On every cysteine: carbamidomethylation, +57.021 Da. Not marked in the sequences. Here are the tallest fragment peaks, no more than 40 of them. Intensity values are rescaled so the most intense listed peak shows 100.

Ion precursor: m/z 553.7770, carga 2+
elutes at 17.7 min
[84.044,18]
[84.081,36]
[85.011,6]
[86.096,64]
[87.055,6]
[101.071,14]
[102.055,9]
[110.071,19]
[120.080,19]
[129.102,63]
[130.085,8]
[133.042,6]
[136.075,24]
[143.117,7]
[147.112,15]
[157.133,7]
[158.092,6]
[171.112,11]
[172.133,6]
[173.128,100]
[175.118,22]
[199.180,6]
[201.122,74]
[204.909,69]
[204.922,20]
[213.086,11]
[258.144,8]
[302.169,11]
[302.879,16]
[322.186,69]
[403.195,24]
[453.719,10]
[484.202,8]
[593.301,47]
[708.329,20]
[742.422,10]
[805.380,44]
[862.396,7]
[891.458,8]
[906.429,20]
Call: TVTPDGVDFR (prob. 0.99)
Modifications: none
Molecular formula: C48H75N13O17
Precursor mass error: -0.8 ppm
Explained intensity: 51%
Backbone bonds with an ion: 6 of 9
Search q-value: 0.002
Protein: Carnitine O-palmitoyltransferase 1, muscle isoform (Cpt1b, Q924X2)
Taxon: Mus musculus
Peptide ends: one end was not made by the enzyme
Order not shown by the fragments: T1-V2, G6-D8
Ions assigned:
m/z 120.08: imm(F)
m/z 158.09: y1-NH3
m/z 173.13: a2
m/z 175.12: y1
m/z 201.12: b2
m/z 213.09: internal PD
m/z 302.17: b3
m/z 322.19: y2
m/z 403.20: y7(2+)
m/z 453.72: y8(2+)
m/z 484.20: internal PDGVD
m/z 593.30: y5
m/z 708.33: y6
m/z 805.38: y7
m/z 906.43: y8

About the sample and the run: Species sampled: Mus musculus. Sample conditions: genotype: wild type; treatment: anti-DBT antibody pull-down. The digestion used trypsin. Spectra were acquired by HCD fragmentation; the instrument was Q Exactive.